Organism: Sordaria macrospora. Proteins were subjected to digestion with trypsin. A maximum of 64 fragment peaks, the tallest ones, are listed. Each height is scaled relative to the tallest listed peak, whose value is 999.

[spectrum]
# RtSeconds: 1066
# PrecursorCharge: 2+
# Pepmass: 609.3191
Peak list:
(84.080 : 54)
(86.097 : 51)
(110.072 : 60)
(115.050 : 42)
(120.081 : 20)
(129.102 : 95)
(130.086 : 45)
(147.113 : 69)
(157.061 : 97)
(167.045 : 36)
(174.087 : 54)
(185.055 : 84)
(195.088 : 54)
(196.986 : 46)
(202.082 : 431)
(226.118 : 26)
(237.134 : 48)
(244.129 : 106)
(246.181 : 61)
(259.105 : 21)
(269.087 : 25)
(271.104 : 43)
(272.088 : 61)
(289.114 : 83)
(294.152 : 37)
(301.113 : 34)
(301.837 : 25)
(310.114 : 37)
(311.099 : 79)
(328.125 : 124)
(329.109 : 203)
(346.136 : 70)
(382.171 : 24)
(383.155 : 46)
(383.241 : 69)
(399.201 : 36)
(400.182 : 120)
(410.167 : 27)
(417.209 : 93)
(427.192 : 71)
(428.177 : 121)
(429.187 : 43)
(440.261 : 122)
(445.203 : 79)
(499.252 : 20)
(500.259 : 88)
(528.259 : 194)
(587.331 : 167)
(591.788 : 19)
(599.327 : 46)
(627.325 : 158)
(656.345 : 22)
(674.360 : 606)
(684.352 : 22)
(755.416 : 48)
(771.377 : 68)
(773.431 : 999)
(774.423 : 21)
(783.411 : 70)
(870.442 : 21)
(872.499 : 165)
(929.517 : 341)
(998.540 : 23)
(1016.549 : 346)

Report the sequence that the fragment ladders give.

Precursor m/z = 609.3191, charge = 2+, neutral mass = 1216.624 Da.

Reading the y ions from the C-terminus, with water plus a proton (19.018) as the start:
y1 147.113: +128.095 = K
y2 246.181: +99.068 = V
y3 383.241: +137.060 = H
y4 440.261: +57.020 = G
y5 587.331: +147.070 = F
y6 674.360: +87.029 = S
y7 773.431: +99.071 = V
y8 872.499: +99.068 = V
y9 929.517: +57.018 = G
y10 1016.549: +87.032 = S
From: last y ion; to: whole peptide (MH+); difference: 201.08 = a gap that could be N + S

The b series goes from the N-terminus, and its starting value is a proton (1.007):
b2 202.082: +201.075 = a gap that could be N + S
b3 289.114: +87.032 = S
b4 346.136: +57.022 = G
b5 445.203: +99.067 = V

What the steps support is <201.075>SGVVSFGHVK; they leave the rest open.

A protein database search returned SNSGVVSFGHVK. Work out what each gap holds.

201.075: SN, 201.075 by calculation
Its calculated mass is 1216.620 Da, and the precursor gives 1216.624.

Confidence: 0.99
Annotated peaks: 147.113 -> y1 +K, 246.181 -> y2 +V, 383.241 -> y3 +H, 440.261 -> y4 +G, 587.331 -> y5 +F, 674.360 -> y6 +S, 773.431 -> y7 +V, 872.499 -> y8 +V, 929.517 -> y9 +G, 1016.549 -> y10 +S, 202.082 -> b2 +SN, 289.114 -> b3 +S, 346.136 -> b4 +G, 445.203 -> b5 +V, 129.102 -> y1-H2O, 130.086 -> y1-NH3, 656.345 -> y6-H2O, 755.416 -> y7-H2O, 998.540 -> y10-H2O, 185.055 -> b2-NH3, 271.104 -> b3-H2O, 272.088 -> b3-NH3, 328.125 -> b4-H2O, 329.109 -> b4-NH3, 427.192 -> b5-H2O, 428.177 -> b5-NH3, 174.087 -> a2, 417.209 -> a5, 195.088 -> int(GH), 226.118 -> int(SGV-H2O), 237.134 -> int(HV), 244.129 -> int(SGV), 259.105 -> int(NSG), 429.187 -> int(SFGH), 84.080 -> immonium K-NH3, 110.072 -> immonium H, 120.081 -> immonium F